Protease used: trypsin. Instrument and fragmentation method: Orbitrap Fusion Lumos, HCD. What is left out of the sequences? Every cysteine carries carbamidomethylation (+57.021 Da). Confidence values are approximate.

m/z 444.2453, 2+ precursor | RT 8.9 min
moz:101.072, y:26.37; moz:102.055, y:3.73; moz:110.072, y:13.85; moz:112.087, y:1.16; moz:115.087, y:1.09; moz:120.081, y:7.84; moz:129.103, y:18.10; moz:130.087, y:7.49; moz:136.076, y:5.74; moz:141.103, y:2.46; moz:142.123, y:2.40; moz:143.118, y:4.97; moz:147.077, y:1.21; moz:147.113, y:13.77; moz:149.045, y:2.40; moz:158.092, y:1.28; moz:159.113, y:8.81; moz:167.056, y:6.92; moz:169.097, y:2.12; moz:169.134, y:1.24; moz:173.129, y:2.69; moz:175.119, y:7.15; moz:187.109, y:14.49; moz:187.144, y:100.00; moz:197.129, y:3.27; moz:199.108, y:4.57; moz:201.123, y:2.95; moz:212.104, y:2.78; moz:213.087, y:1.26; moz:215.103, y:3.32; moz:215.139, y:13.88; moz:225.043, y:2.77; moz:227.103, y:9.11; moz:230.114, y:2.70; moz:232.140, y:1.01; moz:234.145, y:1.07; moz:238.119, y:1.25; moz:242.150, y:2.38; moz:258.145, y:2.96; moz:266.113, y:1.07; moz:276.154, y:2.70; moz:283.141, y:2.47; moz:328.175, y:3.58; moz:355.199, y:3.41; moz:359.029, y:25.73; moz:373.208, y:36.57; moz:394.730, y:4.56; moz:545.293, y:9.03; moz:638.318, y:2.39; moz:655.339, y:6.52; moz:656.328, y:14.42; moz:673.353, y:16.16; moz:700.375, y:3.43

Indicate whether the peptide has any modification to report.
None to report.

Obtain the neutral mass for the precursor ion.
By the relation M = (m/z − 1.00728) × 2, M is 886.476 Da.

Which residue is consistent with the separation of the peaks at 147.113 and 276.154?
The spacing of 129.041 matches glutamate (E), whose residue mass is 129.043.

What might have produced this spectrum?
  TLQTAPEK	99%

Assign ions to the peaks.
- 187.144: a2
- 373.208: y3
- 101.072: immonium Q
- 129.103: y1-H2O
- 673.353: y6
- 656.328: y6-NH3
- 215.139: b2
- 147.113: y1
- 227.103: int. PE
- 545.293: y5
- 130.087: y1-NH3
- 655.339: y6-H2O
- 199.108: int. PE-CO
- 102.055: immonium E
- 328.175: y6-H2O(2+)
- 355.199: y3-H2O
- 197.129: b2-H2O
- 258.145: y2-H2O
- 212.104: int. QT-H2O
- 230.114: int. QT
- 276.154: y2
- 141.103: int. AP-CO
- 242.150: int. LQ
- 169.097: int. AP